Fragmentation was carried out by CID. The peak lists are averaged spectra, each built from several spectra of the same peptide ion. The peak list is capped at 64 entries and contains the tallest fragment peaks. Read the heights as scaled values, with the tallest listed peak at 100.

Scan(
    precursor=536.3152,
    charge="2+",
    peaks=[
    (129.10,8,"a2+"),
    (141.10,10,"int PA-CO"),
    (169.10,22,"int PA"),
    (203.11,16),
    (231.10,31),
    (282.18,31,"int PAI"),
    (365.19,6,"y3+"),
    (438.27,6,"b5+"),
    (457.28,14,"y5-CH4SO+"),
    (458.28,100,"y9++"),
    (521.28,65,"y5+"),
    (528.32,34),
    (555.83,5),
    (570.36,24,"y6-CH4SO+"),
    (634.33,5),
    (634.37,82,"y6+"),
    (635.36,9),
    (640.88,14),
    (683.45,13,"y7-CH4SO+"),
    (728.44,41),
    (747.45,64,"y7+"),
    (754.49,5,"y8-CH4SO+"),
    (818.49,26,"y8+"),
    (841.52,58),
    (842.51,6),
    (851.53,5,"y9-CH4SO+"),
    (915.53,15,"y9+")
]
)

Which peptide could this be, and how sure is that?
GVPAIIGVM(ox)AK
How sure: 0.99

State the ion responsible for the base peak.
m/z 458.28 = y9++; the last 9 residues (PAIIGVMAK), charge 2+.

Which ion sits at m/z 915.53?
m/z 915.53 = y9+; the last 9 residues (PAIIGVMAK), charge 1+.